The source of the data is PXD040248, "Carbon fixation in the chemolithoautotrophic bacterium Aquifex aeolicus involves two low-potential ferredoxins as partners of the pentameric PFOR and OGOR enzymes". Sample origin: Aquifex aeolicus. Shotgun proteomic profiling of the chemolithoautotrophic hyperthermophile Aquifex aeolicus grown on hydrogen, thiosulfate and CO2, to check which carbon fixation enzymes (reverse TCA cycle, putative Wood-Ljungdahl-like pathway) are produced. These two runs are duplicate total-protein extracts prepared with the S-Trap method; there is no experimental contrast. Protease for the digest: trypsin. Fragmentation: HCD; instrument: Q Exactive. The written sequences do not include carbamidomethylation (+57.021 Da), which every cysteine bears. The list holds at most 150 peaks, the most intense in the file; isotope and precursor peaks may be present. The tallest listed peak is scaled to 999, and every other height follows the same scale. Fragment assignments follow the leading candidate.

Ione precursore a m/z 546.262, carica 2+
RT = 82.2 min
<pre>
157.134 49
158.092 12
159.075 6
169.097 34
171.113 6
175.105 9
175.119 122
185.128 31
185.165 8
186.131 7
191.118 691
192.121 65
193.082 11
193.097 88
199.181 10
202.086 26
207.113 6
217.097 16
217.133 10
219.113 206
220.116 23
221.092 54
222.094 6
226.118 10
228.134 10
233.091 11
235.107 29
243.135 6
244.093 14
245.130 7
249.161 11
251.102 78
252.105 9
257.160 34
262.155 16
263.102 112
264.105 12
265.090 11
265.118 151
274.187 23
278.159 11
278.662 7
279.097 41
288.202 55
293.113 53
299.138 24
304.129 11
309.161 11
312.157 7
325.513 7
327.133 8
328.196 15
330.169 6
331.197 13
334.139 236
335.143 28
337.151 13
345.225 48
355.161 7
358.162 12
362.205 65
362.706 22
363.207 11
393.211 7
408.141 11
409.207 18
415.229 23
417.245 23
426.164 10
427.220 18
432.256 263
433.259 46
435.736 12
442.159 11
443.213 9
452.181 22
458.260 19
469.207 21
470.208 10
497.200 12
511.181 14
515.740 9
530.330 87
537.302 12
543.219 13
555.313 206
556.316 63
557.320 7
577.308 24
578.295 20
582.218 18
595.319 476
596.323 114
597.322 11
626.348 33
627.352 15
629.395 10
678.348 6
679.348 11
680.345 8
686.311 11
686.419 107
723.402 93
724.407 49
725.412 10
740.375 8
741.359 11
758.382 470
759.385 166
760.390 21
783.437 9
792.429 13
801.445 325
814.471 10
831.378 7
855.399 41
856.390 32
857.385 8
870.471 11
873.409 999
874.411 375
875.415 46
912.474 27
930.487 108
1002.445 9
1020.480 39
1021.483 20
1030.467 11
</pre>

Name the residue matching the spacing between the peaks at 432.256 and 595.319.
Here the gap is 163.063, a match for tyrosine (Y) with its residue mass of 163.063.

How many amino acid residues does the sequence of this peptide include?
Length: 9 residues.

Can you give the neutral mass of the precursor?
1090.509 Da, the result of (m/z minus 1.00728) times 2.

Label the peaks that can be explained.
175.119 → y1+
274.187 → y2+
345.225 → y3+
432.256 → y4+
595.319 → y5+
758.382 → y6+
873.409 → y7+
1020.480 → y8+
219.113 → b2+
334.139 → b3+
497.200 → b4+
158.092 → y1-NH3+
257.160 → y2-NH3+
328.196 → y3-NH3+
415.229 → y4-NH3+
577.308 → y5-H2O+
578.295 → y5-NH3+
740.375 → y6-H2O+
741.359 → y6-NH3+
855.399 → y7-H2O+
856.390 → y7-NH3+
191.118 → a2+
469.207 → a4+
159.075 → int. SA
171.113 → int. AV
233.091 → int. YS-H2O
235.107 → int. FD-CO
251.102 → int. YS
263.102 → int. FD
279.097 → int. DY
299.138 → int. YY-CO
327.133 → int. YY
426.164 → int. FDY
442.159 → int. DYY
192.121 → a2+ 13C
220.116 → b2+ 13C
252.105 → int. YS 13C
264.105 → int. FD 13C
335.143 → b3+ 13C
433.259 → y4+ 13C
470.208 → a4+ 13C
596.323 → y5+ 13C
597.322 → y5+ 13C2
759.385 → y6+ 13C
760.390 → y6+ 13C2
874.411 → y7+ 13C
875.415 → y7+ 13C2
1021.483 → y8+ 13C

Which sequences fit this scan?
{"AFDYYSAVR": 0.99}

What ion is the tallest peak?
m/z: 873.409 | Ion: y7+ | Description: the last 7 residues (DYYSAVR), charge 1+

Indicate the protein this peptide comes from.
Isocitrate dehydrogenase [NADP] (icd, O67480), residues 131 to 139.

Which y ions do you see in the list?
y1, y2, y3, y4, y5, y6, y7 and y8.

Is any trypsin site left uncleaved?
No missed cleavages.